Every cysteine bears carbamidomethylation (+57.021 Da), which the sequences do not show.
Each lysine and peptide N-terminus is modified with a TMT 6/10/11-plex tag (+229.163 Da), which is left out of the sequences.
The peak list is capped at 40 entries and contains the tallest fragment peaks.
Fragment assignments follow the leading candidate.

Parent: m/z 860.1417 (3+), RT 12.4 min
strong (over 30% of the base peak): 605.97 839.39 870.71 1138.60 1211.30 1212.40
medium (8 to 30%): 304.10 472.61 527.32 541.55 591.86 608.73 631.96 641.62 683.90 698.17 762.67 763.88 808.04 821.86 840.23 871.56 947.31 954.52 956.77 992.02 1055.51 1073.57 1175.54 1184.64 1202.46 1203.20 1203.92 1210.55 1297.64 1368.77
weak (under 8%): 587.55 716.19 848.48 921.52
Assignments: y2 at 304.10; y7 at 839.39; y8 at 954.52; y9 at 1055.51; y10 at 1184.64; y11 at 1297.64; y12 at 1368.77; b1 at 587.55; b3(2+) at 541.55; b4(2+) at 605.97; b5(2+) at 641.62; b6(2+) at 698.17; b7(2+) at 762.67; b9(2+) at 870.71; b10(2+) at 921.52; b11(2+) at 956.77; b12(2+) at 992.02; b13(2+) at 1073.57; b13(3+) at 716.19; b14(2+) at 1138.60; y7 iso1 at 840.23
Ranking: {"KKHEAIETDTAAYEER": 0.99}
Calculated monoisotopic mass: 2577.4007 Da
Matched intensity: 55%
Bonds covered: 13 of 15
Neutral mass: 2577.403 Da
Residues whose order the peaks leave open: K2-H3, E15-R16

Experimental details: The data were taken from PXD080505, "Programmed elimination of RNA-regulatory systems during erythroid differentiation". Species in the dataset: Homo sapiens and Mus musculus. Experimental condition: material: sorted blood reticulocytes; method: TMT multiplexed, SPS-MS3 with FAIMS; fraction: BPRP fraction 06. The proteins underwent trypsin digestion. The fragmentation method was CID. The fragment scans are low resolution (about ±0.5 m/z).